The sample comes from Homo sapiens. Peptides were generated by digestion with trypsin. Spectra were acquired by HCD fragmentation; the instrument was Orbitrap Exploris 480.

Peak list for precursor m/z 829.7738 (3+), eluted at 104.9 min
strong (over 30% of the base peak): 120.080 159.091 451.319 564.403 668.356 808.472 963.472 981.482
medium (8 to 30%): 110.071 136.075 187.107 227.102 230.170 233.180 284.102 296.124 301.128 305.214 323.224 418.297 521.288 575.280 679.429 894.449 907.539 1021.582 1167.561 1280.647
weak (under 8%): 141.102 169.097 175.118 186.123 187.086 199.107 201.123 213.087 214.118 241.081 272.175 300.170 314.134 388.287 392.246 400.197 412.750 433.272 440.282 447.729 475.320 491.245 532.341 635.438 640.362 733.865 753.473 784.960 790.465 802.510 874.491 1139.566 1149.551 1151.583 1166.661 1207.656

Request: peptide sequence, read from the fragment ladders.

Neutral precursor mass: 2486.300 Da, from m/z 829.7738 at charge 3+.

y-ion ladder, read starting at the C-terminus, from H2O plus a proton (19.018):
y1 451.319: +432.301 = K(+304.21)
y2 564.403: +113.084 = L/I
y3 679.429: +115.026 = D
y4 808.472: +129.043 = E
y5 907.539: +99.067 = V
y6 1021.582: +114.043 = N
y7 1207.656: +186.074 = W
From the last y ion up to MH+: 1279.65 = an unassigned stretch

The b-ion series, read from the N-terminus, with a start of 1.007 (one proton):
b1 392.246: +391.239 = S with the terminal +304.21
b2 521.288: +129.042 = E
b3 668.356: +147.068 = F
b5 894.449: +226.093 = a gap that may be E + P (this step gives no order)
b6 981.482: +87.033 = S
b7 1167.561: +186.079 = W
b8 1280.647: +113.086 = L/I

Sequence with mass gaps: [TMTpro]-SEF<226.093>SWLWNVEDLK[TMTpro]. Read L as L or I.

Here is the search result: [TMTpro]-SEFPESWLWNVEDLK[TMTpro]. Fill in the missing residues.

226.093 = PE (calculated 226.095)
Whole peptide: calculated 2486.298 Da, measured 2486.300.

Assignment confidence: 0.99
Peak assignments:
* 120.080 = immonium F
* 159.091 = immonium W
* 186.123 = NV-CO internal
* 199.107 = PE-CO internal
* 214.118 = NV internal
* 227.102 = PE internal
* 272.175 = WL-CO internal
* 296.124 = PES-H2O internal
* 300.170 = WL internal
* 301.128 = WN internal
* 305.214 = cleaved tag
* 314.134 = PES internal
* 392.246 = b1+
* 400.197 = WNV internal
* 451.319 = y1+
* 521.288 = b2+
* 564.403 = y2+
* 640.362 = a3+
* 668.356 = b3+
* 679.429 = y3+
* 790.465 = y4-H2O+
* 808.472 = y4+
* 894.449 = b5+
* 907.539 = y5+
* 963.472 = b6-H2O+
* 981.482 = b6+
* 1021.582 = y6+
* 1139.566 = a7+
* 1149.551 = b7-H2O+
* 1167.561 = b7+
* 1207.656 = y7+
* 1280.647 = b8+